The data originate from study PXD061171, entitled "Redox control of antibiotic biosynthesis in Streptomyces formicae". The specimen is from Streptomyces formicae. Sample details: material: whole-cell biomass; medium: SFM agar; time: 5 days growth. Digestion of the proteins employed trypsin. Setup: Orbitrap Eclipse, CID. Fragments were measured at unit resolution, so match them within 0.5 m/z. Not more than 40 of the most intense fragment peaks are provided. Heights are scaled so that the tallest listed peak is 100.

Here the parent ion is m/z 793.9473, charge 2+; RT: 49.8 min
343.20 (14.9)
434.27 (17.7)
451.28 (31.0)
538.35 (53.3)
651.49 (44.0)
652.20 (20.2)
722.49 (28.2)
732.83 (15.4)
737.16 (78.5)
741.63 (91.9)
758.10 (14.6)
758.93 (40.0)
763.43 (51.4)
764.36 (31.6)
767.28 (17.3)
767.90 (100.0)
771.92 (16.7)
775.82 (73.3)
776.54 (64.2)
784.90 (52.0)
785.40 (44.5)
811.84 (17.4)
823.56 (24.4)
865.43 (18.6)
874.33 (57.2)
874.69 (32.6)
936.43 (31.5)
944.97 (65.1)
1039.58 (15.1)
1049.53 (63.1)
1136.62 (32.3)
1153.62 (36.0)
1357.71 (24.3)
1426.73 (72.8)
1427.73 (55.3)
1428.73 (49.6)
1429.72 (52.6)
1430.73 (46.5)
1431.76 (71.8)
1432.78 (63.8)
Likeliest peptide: (+304.21)-ENSETALSK(+304.21)
Est. probability: 99%
Other contenders: none found
Elemental formula: C55[13C]14H117N13[15N]4O24
Theoretical neutral mass: 1585.8808 Da
Mass error: -0.5 ppm
Intensity explained: 26%
Backbone bonds with an ion: 7 of 8
Observed mass: 1585.880 Da
Order taken from the database: S3-E4
Peak identities: 451.28 (y1), 538.35 (y2), 651.49 (y3), 722.49 (y4), 823.56 (y5), 1039.58 (y7), 1153.62 (y8), 434.27 (b1), 865.43 (b5), 936.43 (b6), 1049.53 (b7), 1136.62 (b8), 784.90 (parent-18^2+)